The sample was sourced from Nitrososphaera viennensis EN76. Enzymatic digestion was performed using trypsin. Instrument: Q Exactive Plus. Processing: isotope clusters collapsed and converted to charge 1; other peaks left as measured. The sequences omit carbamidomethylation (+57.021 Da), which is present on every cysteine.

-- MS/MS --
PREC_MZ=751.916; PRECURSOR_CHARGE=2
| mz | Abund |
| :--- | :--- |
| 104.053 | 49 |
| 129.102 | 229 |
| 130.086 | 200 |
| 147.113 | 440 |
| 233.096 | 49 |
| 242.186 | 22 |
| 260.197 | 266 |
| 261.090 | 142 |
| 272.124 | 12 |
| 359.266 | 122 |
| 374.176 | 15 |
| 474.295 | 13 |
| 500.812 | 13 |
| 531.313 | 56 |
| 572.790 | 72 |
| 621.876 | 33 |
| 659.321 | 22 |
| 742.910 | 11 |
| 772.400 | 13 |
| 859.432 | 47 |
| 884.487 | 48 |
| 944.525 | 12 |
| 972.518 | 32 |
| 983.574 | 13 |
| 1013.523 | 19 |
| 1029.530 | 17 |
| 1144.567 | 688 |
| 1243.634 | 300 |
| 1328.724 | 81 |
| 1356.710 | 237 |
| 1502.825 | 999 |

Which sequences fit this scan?
MEIERLSIGDVLK
Chance of being right: 99%

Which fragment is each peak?
1502.825: parent, 1144.567: b(10), 147.113: y(1), 1243.634: b(11), 260.197: y(2), 1356.710: b(12), 129.102: y(1)-H2O, 130.086: y(1)-NH3, 261.090: b(2), 359.266: y(3), 1328.724: a(12), 572.790: b(10)(2+), 531.313: y(5), 233.096: a(2), 104.053: immonium M, 859.432: b(7), 621.876: y(11)(2+), 972.518: b(8), 242.186: y(2)-H2O, 659.321: b(5), 1029.530: b(9), 374.176: b(3), 983.574: y(9)-NH3, 500.812: y(9)(2+), 474.295: y(4), 772.400: b(6), 944.525: a(8), 272.124: int. GDV, 742.910: parent-H2O(2+)

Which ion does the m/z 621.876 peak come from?
At m/z 621.876: y(11)(2+), corresponding to the last 11 residues (IERLSIGDVLK), charge 2+.

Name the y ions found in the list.
y1, y2, y3, y4, y5, y9 and y11.

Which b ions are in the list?
b2, b3, b5, b6, b7, b8, b9, b10, b11 and b12.

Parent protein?
Putative SirA family protein (NVIE_008180, A0A060HIA9), residues 31 to 43.